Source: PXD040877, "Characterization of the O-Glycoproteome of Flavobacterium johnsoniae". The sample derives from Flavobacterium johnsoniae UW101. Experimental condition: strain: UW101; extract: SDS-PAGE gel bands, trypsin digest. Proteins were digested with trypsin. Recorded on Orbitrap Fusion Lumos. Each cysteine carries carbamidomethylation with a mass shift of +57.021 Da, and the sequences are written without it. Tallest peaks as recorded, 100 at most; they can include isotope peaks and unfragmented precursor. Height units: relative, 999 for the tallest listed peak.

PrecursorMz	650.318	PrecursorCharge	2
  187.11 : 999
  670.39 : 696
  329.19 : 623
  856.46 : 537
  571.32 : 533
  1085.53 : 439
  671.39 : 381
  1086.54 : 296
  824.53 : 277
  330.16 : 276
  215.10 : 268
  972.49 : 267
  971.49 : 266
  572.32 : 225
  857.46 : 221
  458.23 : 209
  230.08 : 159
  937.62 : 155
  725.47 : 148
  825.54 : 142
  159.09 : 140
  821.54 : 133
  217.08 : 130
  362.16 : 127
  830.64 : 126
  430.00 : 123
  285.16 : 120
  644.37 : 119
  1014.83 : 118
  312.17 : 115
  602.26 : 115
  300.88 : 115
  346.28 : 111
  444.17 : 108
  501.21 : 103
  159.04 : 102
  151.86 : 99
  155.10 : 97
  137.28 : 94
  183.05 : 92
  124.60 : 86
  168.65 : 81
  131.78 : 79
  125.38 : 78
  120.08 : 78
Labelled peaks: y3+ +GPR = 329.19, y4+ +E = 458.23, y5+ +I = 571.32, y6+ +V = 670.39, y7+ +W = 856.46, y8+ +D = 971.49, y9+ +N = 1085.53, b2+ +DV = 215.10, b4+ +ND = 444.17, y3-NH3+ = 312.17, a2+ = 187.11, int ND = 230.08, Imm-W = 159.09, y5+ isotope = 572.32, y6+ isotope = 671.39, y7+ isotope = 857.46, y8+ isotope = 972.49, y9+ isotope = 1086.54
Best match: DVNDWVIEGPR
Conf.: confident
Share of listed intensity explained: 66%
Organism: Flavobacterium johnsoniae
Residues whose order the peaks leave open: D1-V2, G9-R11